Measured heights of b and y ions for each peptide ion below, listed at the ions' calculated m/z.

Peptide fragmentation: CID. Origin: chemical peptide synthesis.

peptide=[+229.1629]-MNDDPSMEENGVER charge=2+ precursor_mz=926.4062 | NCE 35
[1147.505,100] y10
[705.307,89] b4
[590.281,32] b3
[1262.532,19] y11
[1149.475,8] b8
[574.294,6] y5
[703.337,6] y6
[1278.518,5] b9
[475.254,4] b2
[1677.693,3] b13
[361.211,2] b1
[832.380,2] y7
[1020.433,2] b7
[1050.452,2] y9
[1491.602,2] y13
[889.392,1] b6
[963.420,1] y8
[1377.559,1] y12
[1392.561,1] b10

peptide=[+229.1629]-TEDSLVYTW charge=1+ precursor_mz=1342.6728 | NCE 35
[874.472,100] b6
[1037.535,79] b7
[775.404,53] b5
[1138.583,49] b8
[575.287,42] b3
[662.319,22] b4
[460.260,5] b2

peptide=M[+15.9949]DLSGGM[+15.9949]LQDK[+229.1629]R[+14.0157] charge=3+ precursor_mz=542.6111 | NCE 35
[625.840,100] y9^2
[582.324,65] y8^2
[682.382,57] y10^2
[376.154,28] b3
[263.070,20] b2
[525.302,15] y6^2
[553.813,12] y7^2
[739.895,11] y11^2
[273.700,8] y2^2
[463.186,8] b4
[451.785,6] y5^2
[719.349,4] b11^2
[189.135,3] y1
[331.213,3] y3^2
[577.229,3] b6
[395.243,2] y4^2
[546.393,2] y2
[724.264,2] b7
[661.419,1] y3

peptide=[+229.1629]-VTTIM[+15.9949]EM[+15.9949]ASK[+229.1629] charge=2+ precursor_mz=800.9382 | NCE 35
[644.418,100] b4
[1272.638,74] y9
[329.239,71] b1
[376.276,60] y1
[957.458,51] y6
[463.308,50] y2
[681.380,50] y4
[920.496,49] b6
[531.334,45] b3
[534.345,43] y3
[430.286,37] b2
[1138.569,26] b8
[1171.590,24] y8
[810.423,23] y5
[1070.542,23] y7
[1225.601,23] b9
[1067.531,13] b7
[535.775,11] y7^2
[636.823,9] y9^2
[479.233,4] y6^2

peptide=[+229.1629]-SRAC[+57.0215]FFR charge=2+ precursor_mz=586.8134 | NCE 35
[998.508,100] b6
[499.758,51] b6^2
[700.324,43] y5
[473.303,22] b2
[175.119,19] y1
[426.223,19] b5^2
[544.340,19] b3
[469.256,15] y3
[317.202,10] b1
[851.440,9] b5
[629.286,8] y4
[322.187,7] y2
[428.716,6] y6^2
[352.689,4] b4^2
[856.425,3] y6
[704.371,2] b4
[315.147,1] y4^2

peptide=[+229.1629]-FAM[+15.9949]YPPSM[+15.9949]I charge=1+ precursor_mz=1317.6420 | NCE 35
[758.374,100] b4
[560.275,54] y5
[1186.547,29] b8
[595.311,27] b3
[1039.512,15] b7
[448.276,12] b2
[723.338,11] y6
[855.427,9] b5
[941.411,5] y8
[377.239,3] b1
[870.374,2] y7
[463.222,1] y4

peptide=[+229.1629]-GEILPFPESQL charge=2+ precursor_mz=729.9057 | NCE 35
[886.524,100] b6
[642.402,86] b4
[573.288,70] y5
[817.409,65] y7
[529.318,20] b3
[930.493,19] y8
[1112.619,10] b8
[720.356,5] y6
[1199.651,5] b9
[347.193,3] y3
[416.234,2] b2
[260.160,1] y2
[739.455,1] b5
[1043.577,1] y9

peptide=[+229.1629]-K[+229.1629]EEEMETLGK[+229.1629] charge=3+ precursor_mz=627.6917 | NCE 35
[433.297,100] y2
[668.347,95] b7^2
[617.823,92] b6^2
[487.782,66] b4^2
[647.429,62] y4
[553.302,55] b5^2
[546.381,45] y3
[724.889,38] b8^2
[423.260,32] b3^2
[376.276,26] y1
[776.472,23] y5
[358.739,22] b2^2
[753.400,22] b9^2
[907.512,19] y6
[716.471,16] b2
[587.428,8] b1
[845.513,5] b3
[974.556,5] b4
[1036.555,5] y7
[454.260,4] y6^2
[583.302,4] y8^2
[1165.597,4] y8
[1234.639,4] b6
[294.218,3] b1^2
[1294.640,3] y9
[1105.596,1] b5

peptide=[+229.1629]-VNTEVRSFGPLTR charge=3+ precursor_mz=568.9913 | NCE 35
[516.801,100] y9^2
[673.372,38] b4
[715.404,12] b11^2
[777.425,8] y7
[765.927,7] b12^2
[464.774,5] b6^2
[543.325,5] y5
[544.329,5] b3
[610.335,5] b9^2
[688.868,4] y12^2
[690.393,4] y6
[486.303,3] y4
[508.290,3] b7^2
[329.239,2] b1
[443.282,2] b2
[658.862,2] b10^2
[772.440,2] b5
[175.119,1] y1
[631.846,1] y11^2

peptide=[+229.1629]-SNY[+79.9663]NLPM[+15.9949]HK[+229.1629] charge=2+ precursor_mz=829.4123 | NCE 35
[788.318,100] b4
[757.423,63] y4
[901.402,43] b5
[376.276,14] y1
[513.335,10] y2
[1282.549,8] b8
[674.275,5] b3
[1145.490,5] b7
[870.507,4] y5
[984.550,3] y6
[317.202,2] b1
[431.245,2] b2
[660.370,2] y3
[998.455,2] b6
[1341.622,2] y8
[671.315,1] y8^2

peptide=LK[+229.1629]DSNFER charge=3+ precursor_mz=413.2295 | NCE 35
[471.349,100] b2
[565.273,95] y4
[451.230,92] y3
[337.208,86] b4^2
[384.170,86] y6^2
[394.229,61] b5^2
[293.692,59] b3^2
[767.332,36] y6
[304.162,34] y2
[236.178,32] b2^2
[175.119,28] y1
[562.799,27] y7^2
[326.656,23] y5^2
[652.305,23] y5
[467.763,19] b6^2
[586.376,18] b3
[532.285,15] b7^2
[283.140,7] y4^2
[226.119,5] y3^2
[673.408,4] b4

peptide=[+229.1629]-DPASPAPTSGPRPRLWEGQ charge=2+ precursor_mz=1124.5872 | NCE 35
[952.492,100] y18^2
[1023.042,2] b17^2
[1051.553,2] b18^2
[885.458,1] y7

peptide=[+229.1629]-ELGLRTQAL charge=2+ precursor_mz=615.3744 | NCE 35
[871.536,100] y8
[514.309,90] b7^2
[359.213,76] b1
[758.452,68] y7
[642.402,66] b4
[529.318,53] b3
[399.755,51] b5^2
[549.827,51] b8^2
[472.297,37] b2
[331.198,32] y3
[450.279,20] b6^2
[436.272,19] y8^2
[588.346,12] y5
[701.430,11] y6
[798.503,10] b5
[1027.610,5] b7
[203.139,4] y2
[899.551,4] b6
[351.219,2] y6^2
[1098.647,2] b8